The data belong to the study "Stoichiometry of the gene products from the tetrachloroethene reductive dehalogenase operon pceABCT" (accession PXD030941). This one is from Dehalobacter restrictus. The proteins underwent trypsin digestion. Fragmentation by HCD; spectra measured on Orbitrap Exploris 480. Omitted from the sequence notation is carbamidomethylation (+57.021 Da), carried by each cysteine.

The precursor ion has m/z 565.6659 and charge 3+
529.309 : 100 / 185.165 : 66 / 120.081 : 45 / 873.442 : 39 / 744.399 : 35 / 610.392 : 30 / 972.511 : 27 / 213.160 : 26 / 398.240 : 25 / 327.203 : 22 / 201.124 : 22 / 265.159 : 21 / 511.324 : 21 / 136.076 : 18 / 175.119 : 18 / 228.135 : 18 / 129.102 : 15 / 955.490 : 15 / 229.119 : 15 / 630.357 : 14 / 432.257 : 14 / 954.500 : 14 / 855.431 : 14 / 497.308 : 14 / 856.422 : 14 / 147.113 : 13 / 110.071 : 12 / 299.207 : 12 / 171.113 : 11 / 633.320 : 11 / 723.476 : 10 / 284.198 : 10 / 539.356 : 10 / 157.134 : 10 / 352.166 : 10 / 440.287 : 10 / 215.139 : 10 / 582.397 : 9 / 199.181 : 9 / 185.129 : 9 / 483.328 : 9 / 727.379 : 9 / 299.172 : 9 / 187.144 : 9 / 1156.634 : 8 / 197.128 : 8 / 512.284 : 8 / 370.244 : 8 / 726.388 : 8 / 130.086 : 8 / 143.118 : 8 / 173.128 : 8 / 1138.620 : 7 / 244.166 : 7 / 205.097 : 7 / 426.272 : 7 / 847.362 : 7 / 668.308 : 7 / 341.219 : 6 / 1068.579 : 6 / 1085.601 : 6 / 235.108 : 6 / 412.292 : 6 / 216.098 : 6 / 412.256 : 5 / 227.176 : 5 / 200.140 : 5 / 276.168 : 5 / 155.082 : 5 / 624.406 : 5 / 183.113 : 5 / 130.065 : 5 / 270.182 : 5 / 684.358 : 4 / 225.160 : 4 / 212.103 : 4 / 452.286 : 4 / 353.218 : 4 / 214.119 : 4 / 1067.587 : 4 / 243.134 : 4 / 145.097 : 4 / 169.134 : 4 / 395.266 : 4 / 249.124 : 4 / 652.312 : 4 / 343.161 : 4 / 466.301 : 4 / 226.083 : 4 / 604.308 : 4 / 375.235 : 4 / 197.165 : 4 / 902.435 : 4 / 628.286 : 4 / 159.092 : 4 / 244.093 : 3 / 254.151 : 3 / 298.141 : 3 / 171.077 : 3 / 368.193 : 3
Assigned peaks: GL-CO internal 143.118 | PG internal 155.082 | AI-CO internal 157.134 | GL internal 171.113 | VT-CO internal 173.128 | y1 175.119 | VT-H2O internal 183.113 | AI internal 185.129 | a2 185.165 | VT internal 201.124 | b2 213.160 | VGG internal 214.119 | NT internal 216.098 | EN-H2O internal 226.083 | GGL internal 228.135 | VE internal 229.119 | EN internal 244.093 | PGV internal 254.151 | y5 2+ 265.159 | b3 270.182 | y2 276.168 | LVA internal 284.198 | a4 299.207 | b4 327.203 | GLVA internal 341.219 | VEN internal 343.161 | y3 375.235 | a5 412.292 | y4 432.257 | b5 440.287 | y5-NH3 512.284 | y5 529.309 | b6 539.356 | a7 582.397 | b7 610.392 | y6 630.357 | b8 723.476 | y7-H2O 726.388 | y7-NH3 727.379 | y7 744.399 | y8-H2O 855.431 | y8-NH3 856.422 | y8 873.442 | y9-H2O 954.500 | y9-NH3 955.490 | y9 972.511 | y10-H2O 1067.587 | y10-NH3 1068.579 | y10 1085.601 | y11-H2O 1138.620 | y11 1156.634
Interpretation: IVGGLVAIVENTPGVTR
Probability: 0.99
Calculated mass: 1693.9727 Da
Precursor mass error: +1.9 ppm
Matched intensity: 65%
Bond coverage: 15 of 16
Species: Dehalobacter restrictus
Measured neutral mass: 1693.976 Da
Order taken from the database: I1-V2